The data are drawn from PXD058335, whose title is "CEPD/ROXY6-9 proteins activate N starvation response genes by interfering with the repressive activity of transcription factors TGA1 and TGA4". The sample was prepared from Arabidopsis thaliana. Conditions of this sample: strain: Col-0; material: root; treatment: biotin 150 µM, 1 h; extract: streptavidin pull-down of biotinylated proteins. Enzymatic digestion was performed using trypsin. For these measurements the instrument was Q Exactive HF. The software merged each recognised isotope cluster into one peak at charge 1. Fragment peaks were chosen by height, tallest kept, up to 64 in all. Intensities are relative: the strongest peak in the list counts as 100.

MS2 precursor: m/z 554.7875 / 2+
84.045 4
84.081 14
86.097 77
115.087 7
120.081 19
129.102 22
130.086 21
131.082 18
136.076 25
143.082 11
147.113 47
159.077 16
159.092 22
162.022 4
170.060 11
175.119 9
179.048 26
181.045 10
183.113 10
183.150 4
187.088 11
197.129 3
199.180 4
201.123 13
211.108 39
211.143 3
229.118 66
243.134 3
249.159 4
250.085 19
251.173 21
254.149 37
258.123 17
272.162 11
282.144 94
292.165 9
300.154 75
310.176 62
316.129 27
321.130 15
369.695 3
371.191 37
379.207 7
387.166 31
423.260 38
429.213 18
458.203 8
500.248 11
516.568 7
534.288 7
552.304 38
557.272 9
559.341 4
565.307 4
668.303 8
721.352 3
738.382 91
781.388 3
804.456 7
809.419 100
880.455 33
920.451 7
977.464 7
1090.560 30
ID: [Formyl]-LSAAWELYK, 0.85; none of these, 0.15
Mods: formylation on the N-terminus
Formula: C53H77N11O15
Theoretical neutral mass: 1107.5601 Da
Precursor mass error: +0.3 ppm
Cleavages seen: 7 of 8
Measured neutral mass: 1107.560 Da
Identified fragments: 84.045 = imm. E-18, 84.081 = imm. K-17, 86.097 = imm. L/I, 115.087 = int. AA-28, 129.102 = y1-18, 130.086 = y1-17, 131.082 = int. SA-28, 136.076 = imm. Y, 143.082 = int. AA, 147.113 = y1, 159.077 = int. SA, 159.092 = imm. W, 201.123 = a2, 211.108 = b2-18, 229.118 = b2, 243.134 = int. EL, 258.123 = int. AW, 272.162 = a3, 282.144 = b3-18, 292.165 = y2-18, 300.154 = b3, 310.176 = y2, 316.129 = int. WE, 369.695 = y5^2, 371.191 = b4, 387.166 = int. AWE, 423.260 = y3, 429.213 = int. WEL, 458.203 = int. AAWE, 500.248 = int. AWEL, 534.288 = y4-18, 552.304 = y4, 557.272 = b5, 668.303 = b6-18, 721.352 = y5-17, 738.382 = y5, 781.388 = b7-18, 809.419 = y6, 880.455 = y7